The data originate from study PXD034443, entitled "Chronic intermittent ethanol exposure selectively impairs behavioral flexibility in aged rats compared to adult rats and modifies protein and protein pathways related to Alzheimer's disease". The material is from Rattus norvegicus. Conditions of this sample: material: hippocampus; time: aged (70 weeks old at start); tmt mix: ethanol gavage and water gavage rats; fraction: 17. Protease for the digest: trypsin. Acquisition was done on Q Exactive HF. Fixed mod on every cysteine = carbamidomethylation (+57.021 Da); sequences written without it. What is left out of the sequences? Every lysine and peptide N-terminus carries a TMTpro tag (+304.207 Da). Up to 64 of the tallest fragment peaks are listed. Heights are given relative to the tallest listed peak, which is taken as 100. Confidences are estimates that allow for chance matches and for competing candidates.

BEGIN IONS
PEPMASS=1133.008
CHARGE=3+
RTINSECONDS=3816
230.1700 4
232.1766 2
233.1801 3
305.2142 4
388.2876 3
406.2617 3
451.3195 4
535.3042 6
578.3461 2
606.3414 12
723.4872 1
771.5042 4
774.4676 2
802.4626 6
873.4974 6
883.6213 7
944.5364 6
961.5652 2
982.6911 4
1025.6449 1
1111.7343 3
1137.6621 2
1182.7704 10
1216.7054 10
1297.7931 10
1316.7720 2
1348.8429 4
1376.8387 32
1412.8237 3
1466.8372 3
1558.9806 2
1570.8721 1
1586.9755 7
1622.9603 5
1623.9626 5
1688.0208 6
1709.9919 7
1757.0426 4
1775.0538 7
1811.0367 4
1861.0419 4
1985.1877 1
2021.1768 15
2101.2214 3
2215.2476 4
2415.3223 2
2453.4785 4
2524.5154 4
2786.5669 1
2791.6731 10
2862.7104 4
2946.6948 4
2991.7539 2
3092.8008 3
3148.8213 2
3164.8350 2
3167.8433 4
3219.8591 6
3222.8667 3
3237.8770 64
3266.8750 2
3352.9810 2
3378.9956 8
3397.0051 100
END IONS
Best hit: TEAPVAAKPLTSPLDDAEVKK (confidence 0.99)
Modified residues: only the fixed ones
Calculated monoisotopic mass: 3396.0022 Da
Intensity explained: 70%
Cleavages seen: 17 of 20
Protein: Vesicle-associated membrane protein-associated protein B (Vapb, Q9Z269)
Organism: Rattus norvegicus
Measured neutral mass: 3396.002 Da
Peak identities:
mz,ion
305.2142,tag ion
406.2617,b_1
451.3195,y_1
535.3042,b_2
578.3461,a_3
606.3414,b_3
771.5042,internal PVAAK
774.4676,a_5
802.4626,b_5
873.4974,b_6
883.6213,y_2
944.5364,b_7
982.6911,y_3
1111.7343,y_4
1182.7704,y_5
1297.7931,y_6
1348.8429,a_8
1376.8387,b_8
1412.8237,y_7
1558.9806,a_10
1586.9755,b_10
1622.9603,y_9
1623.9626,y_9 isotope
1688.0208,b_11
1709.9919,y_10
1757.0426,b_12-H2O
1775.0538,b_12
1811.0367,y_11
1985.1877,b_14
2021.1768,y_13
2215.2476,b_16
2415.3223,b_18
2453.4785,y_14
2524.5154,y_15
2791.6731,y_18
2862.7104,y_19
2946.6948,b_20
2991.7539,y_20
3397.0051,precursor